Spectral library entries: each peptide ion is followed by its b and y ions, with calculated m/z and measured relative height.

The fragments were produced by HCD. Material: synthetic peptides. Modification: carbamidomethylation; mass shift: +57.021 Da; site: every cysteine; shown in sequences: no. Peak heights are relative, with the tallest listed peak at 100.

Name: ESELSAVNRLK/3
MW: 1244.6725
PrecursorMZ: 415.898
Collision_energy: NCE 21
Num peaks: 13
147.113 2 y1
217.082 2 b2
265.674 3 y4++
315.208 7 y5++
350.727 18 y6++
394.243 100 y7++
450.785 50 y8++
515.306 24 y9++
530.341 4 y4
558.822 8 y10++
629.409 5 y5
700.446 2 y6
787.478 3 y7

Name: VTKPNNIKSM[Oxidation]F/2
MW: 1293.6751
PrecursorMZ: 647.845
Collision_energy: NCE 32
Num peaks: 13
166.086 46 y1
201.123 9 b2
313.122 10 y2
400.154 10 y3
483.739 18 y8++
528.249 29 y4
547.787 41 y9++
598.311 17 y10++
641.333 10 y5
654.357 9 b6
767.441 7 b7
869.419 10 y7
966.471 100 y8

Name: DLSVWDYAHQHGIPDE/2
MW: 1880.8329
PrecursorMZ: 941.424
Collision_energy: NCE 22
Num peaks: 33
148.060 1 y1
229.118 3 b2
263.087 2 y2
316.150 5 b3
360.140 100 y3
415.219 4 b4
473.224 2 y4
530.246 2 y5
601.298 3 b5
667.305 3 y6
676.805 1 b11++
705.315 9 b12++
716.325 2 b6
734.318 8 y12++
761.857 41 b13++
783.852 5 y13++
795.363 2 y7
810.384 2 b14++
827.368 10 y14++
867.897 17 b15++
879.388 2 b7
883.910 5 y15++
932.422 25 y8
950.425 1 b8
1003.459 4 y9
1087.484 2 b9
1166.522 5 y10
1215.543 1 b10
1281.549 7 y11
1352.602 4 b11
1409.623 1 b12
1467.629 8 y12
1522.707 34 b13

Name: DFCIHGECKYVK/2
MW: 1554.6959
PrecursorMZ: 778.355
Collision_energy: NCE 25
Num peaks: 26
147.113 22 y1
246.181 24 y2
263.103 7 b2
409.245 24 y3
423.133 61 b3
510.750 28 y8++
536.217 12 b4
537.340 5 y4
567.292 13 y9++
574.237 6 b9++
647.308 56 y10++
655.768 45 b10++
673.276 41 b5
697.370 13 y5
705.302 93 b11++
720.842 96 y11++
730.298 7 b6
826.413 9 y6
859.340 18 b7
883.434 84 y7
1019.371 10 b8
1020.493 100 y8
1133.577 25 y9
1147.466 24 b9
1310.529 9 b10
1409.598 21 b11

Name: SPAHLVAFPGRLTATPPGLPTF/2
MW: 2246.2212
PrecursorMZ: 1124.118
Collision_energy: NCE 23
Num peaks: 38
185.092 1 b2
267.134 3 y2
364.187 31 y3
393.188 12 b4
477.271 2 y4
506.272 26 b5
605.341 30 b6
631.345 6 y6
676.378 24 b7
728.398 100 y7
760.423 5 b15++
808.949 3 b16++
823.446 35 b8
829.445 8 y8
857.475 1 b17++
885.986 10 b18++
900.483 2 y9
920.499 1 b9
942.528 47 b19++
991.055 2 b20++
996.557 5 y19++
1001.530 1 y10
1032.075 2 y20++
1041.578 3 b21++
1114.614 1 y11
1133.621 2 b11
1246.705 2 b12
1327.737 2 y13
1347.753 2 b13
1418.790 6 b14
1424.790 31 y14
1519.838 49 b15
1571.858 13 y15
1642.895 16 y16
1741.964 10 y17
1770.965 1 b18
1855.048 5 y18
1884.049 9 b19